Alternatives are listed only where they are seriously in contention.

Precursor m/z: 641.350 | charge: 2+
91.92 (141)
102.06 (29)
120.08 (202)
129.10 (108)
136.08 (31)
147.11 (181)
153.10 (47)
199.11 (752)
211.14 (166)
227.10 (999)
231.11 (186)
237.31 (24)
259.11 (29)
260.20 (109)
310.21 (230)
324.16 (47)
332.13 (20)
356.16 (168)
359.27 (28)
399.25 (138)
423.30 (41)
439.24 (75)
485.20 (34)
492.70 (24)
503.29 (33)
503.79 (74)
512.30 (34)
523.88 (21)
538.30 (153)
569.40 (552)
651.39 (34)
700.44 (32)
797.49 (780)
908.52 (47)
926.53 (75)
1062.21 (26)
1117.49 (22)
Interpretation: (-17.03)-QFPEPMPLVLK (99%)
Modifications: cyclisation to pyroglutamate on the N-terminus | Formula: C62H96N12O15S | Theoretical neutral mass: 1280.6839 Da | Backbone bonds with an ion: 8 of 10 | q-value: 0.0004 | Species: Capra hircus | Order taken from the database: Q1-F2, P7-L8
Assigned peaks:
  102.06 imm E
  120.08 imm F
  129.10 y1-H2O
  147.11 y1
  199.11 internal PE-CO
  211.14 internal PL
  227.10 internal PE
  231.11 a2
  259.11 b2
  260.20 y2
  310.21 internal PLV
  324.16 internal PEP
  356.16 b3
  359.27 y3
  399.25 y7++
  423.30 internal PLVL
  439.24 internal PMPL
  485.20 b4
  503.29 y9-H2O++
  512.30 y9++
  538.30 internal PMPLV
  569.40 y5
  651.39 internal PMPLVL
  700.44 y6
  797.49 y7
  908.52 y8-H2O
  926.53 y8

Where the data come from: The sample originates from Capra hircus. Sample details: material: rumen fluid. The digesting enzyme was trypsin. Tandem mass spectra were obtained on Q Exactive HF.